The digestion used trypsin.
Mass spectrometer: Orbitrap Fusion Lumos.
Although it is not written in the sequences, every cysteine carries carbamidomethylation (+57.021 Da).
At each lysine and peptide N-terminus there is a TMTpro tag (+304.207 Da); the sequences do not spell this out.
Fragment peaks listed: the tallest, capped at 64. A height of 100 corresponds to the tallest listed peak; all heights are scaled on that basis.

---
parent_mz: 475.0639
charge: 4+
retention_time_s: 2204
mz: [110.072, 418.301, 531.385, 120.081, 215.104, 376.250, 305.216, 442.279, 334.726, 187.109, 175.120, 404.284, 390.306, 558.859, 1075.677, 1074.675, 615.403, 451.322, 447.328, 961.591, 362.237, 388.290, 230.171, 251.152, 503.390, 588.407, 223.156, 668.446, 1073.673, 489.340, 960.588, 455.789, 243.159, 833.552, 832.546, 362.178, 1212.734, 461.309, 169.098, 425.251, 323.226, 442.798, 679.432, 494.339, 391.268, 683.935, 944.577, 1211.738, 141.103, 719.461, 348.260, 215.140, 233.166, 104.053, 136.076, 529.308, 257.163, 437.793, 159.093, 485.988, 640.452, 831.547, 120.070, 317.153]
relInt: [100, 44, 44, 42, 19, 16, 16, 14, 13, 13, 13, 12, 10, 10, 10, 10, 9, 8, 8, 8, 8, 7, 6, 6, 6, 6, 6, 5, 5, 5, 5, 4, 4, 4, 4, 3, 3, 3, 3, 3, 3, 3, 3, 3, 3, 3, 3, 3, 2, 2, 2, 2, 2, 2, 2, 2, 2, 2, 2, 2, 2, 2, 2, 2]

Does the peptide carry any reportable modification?
Modifications to report: none.

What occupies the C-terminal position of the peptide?
R, that is, arginine.

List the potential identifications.
#1 LIHLEIKPAVR, 99%

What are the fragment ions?
* 110.07 = immonium H
* 141.10 = int. PA-28
* 169.10 = int. PA
* 175.12 = y1
* 223.16 = int. IH-28
* 251.15 = int. IH
* 257.16 = y2-17
* 305.22 = whole tag
* 334.73 = b3(2+)
* 390.31 = a1
* 391.27 = b4(2+)
* 418.30 = b1
* 425.25 = y4-17
* 437.79 = y5(2+)
* 442.28 = y4
* 455.79 = b5(2+)
* 485.99 = b7(3+)
* 494.34 = y6(2+)
* 503.39 = a2
* 531.39 = b2
* 558.86 = y7(2+)
* 615.40 = y8(2+)
* 640.45 = a3
* 668.45 = b3
* 683.94 = y9(2+)

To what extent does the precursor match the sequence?
Compared with the calculated m/z (475.0615), the error amounts to +5.0 ppm.